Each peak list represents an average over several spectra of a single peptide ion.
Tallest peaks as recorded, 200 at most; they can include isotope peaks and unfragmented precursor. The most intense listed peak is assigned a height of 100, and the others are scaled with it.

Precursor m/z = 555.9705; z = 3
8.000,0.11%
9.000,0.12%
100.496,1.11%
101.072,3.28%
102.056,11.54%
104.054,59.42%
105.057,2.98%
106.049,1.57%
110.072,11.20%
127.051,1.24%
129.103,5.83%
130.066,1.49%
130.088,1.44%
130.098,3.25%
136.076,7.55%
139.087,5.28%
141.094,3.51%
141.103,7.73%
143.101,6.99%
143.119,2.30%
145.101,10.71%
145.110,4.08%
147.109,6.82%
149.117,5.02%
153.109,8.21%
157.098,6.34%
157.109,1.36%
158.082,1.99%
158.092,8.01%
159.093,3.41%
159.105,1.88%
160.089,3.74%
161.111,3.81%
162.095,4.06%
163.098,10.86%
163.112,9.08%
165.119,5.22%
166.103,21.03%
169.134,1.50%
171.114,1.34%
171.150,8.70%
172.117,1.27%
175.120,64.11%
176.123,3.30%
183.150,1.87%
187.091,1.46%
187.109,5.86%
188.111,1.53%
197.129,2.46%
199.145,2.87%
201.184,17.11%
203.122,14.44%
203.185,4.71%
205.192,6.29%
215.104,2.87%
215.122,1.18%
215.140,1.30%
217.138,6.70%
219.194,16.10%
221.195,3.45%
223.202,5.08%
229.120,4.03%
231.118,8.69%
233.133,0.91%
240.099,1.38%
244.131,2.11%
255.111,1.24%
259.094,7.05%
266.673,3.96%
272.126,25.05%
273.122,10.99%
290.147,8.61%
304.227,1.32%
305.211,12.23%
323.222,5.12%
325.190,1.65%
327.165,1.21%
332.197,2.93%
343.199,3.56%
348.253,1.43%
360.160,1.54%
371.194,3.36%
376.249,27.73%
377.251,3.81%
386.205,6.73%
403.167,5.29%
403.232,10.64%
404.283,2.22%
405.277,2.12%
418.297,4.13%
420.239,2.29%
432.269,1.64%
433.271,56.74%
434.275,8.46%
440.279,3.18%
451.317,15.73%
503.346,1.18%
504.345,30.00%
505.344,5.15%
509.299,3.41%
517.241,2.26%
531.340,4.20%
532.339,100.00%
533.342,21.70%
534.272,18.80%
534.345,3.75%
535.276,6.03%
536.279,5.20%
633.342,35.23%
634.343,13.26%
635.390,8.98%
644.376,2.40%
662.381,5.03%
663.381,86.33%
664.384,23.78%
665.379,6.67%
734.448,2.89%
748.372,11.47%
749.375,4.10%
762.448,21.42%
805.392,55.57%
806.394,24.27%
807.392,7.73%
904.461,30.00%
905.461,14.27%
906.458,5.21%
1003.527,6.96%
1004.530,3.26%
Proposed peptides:
- (+304.21)-AGVMVVGDVMLDR, almost certain, 99%
Modified residues: an iTRAQ 8-plex tag on the N-terminus | Molecular formula: C64[13C]7H124N19[15N]O21S2 | Organism: Escherichia coli | Order not shown by the fragments: none
What each peak is: 104.054 [imm. M] | 105.057 [imm. M isotope] | 129.103 [int(GV-CO)] | 157.098 [int(GV)] | 157.109 [y1-H2O] | 158.092 [y1-NH3] | 171.150 [int(VV-CO)] | 175.120 [y1] | 176.123 [y1 isotope] | 187.109 [int(DV-CO)] | 188.111 [int(DV-CO) isotope] | 199.145 [int(VV)] | 203.122 [int(VM-CO)] | 215.104 [int(DV)] | 229.120 [int(LD)] | 231.118 [int(VM)] | 272.126 [int(VGD)] | 273.122 [y2-NH3] | 290.147 [y2] | 305.211 [intact tag] | 348.253 [a1] | 360.160 [int(MLD)] | 371.194 [int(VVGD)] | 376.249 [b1] | 377.251 [b1 isotope] | 386.205 [y3-NH3] | 403.167 [int(GDVM)] | 403.232 [y3] | 405.277 [a2] | 433.271 [b2] | 434.275 [b2 isotope] | 504.345 [a3] | 505.344 [a3 isotope] | 517.241 [y4-NH3] | 532.339 [b3] | 533.342 [b3 isotope] | 534.272 [y4] | 534.345 [b3 2nd isotope] | 535.276 [y4 isotope] | 633.342 [y5] | 634.343 [y5 isotope] | 635.390 [a4] | 663.381 [b4] | 664.384 [b4 isotope] | 665.379 [b4 2nd isotope] | 734.448 [a5] | 748.372 [y6] | 749.375 [y6 isotope] | 762.448 [b5] | 805.392 [y7] | 806.394 [y7 isotope] | 807.392 [y7 2nd isotope] | 904.461 [y8] | 905.461 [y8 isotope] | 906.458 [y8 2nd isotope] | 1003.527 [y9] | 1004.530 [y9 isotope]

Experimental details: The sample was sourced from Escherichia coli. Fragmentation: HCD.